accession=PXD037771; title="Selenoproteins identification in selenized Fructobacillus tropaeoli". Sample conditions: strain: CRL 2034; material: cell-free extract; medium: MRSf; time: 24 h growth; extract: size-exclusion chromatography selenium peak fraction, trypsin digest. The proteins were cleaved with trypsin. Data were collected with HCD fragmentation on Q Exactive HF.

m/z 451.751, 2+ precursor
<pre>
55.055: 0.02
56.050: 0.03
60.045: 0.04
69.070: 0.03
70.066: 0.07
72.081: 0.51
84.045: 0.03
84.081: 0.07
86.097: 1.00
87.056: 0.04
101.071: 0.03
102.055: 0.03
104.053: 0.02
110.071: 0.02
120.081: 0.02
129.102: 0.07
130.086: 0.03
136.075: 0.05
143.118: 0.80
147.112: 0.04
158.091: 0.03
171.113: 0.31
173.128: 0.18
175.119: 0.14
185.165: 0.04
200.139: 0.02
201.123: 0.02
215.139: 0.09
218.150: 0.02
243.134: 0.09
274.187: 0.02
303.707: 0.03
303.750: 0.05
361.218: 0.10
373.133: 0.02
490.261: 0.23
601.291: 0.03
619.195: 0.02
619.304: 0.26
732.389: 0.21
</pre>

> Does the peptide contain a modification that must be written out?
Modifications to report: none.

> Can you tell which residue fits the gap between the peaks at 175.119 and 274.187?
The gap equals 99.068 and corresponds to valine (V), which has a residue mass of 99.068.

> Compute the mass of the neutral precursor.
That works out to 901.487 Da: (m/z − 1.00728) × 2.

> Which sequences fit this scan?
AVIEESVR
Reliability: 0.99
Also possible: none

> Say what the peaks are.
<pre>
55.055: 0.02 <?>
56.050: 0.03 <?>
60.045: 0.04 <imm(S)>
69.070: 0.03 <?>
70.066: 0.07 <?>
72.081: 0.51 <imm(V)>
84.045: 0.03 <imm(E-H2O)>
84.081: 0.07 <?>
86.097: 1.00 <imm(L/I)>
87.056: 0.04 <?>
101.071: 0.03 <?>
102.055: 0.03 <imm(E)>
104.053: 0.02 <?>
110.071: 0.02 <?>
120.081: 0.02 <?>
129.102: 0.07 <?>
130.086: 0.03 <?>
136.075: 0.05 <?>
143.118: 0.80 <a2>
147.112: 0.04 <?>
158.091: 0.03 <y1-NH3>
171.113: 0.31 <b2>
173.128: 0.18 <?>
175.119: 0.14 <y1>
185.165: 0.04 <?>
200.139: 0.02 <?>
201.123: 0.02 <?>
215.139: 0.09 <internal-IE-CO>
218.150: 0.02 <?>
243.134: 0.09 <internal-IE>
274.187: 0.02 <y2>
303.707: 0.03 <?>
303.750: 0.05 <?>
361.218: 0.10 <y3>
373.133: 0.02 <?>
490.261: 0.23 <y4>
601.291: 0.03 <y5-H2O>
619.195: 0.02 <?>
619.304: 0.26 <y5>
732.389: 0.21 <y6>
</pre>

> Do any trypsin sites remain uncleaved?
Count: 0.

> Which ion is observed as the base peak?
You are looking at imm(L/I) at m/z 86.097, which corresponds to the immonium ion of leucine or isoleucine.

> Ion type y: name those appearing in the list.
y1, y2, y3, y4, y5 and y6.

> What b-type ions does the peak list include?
b2.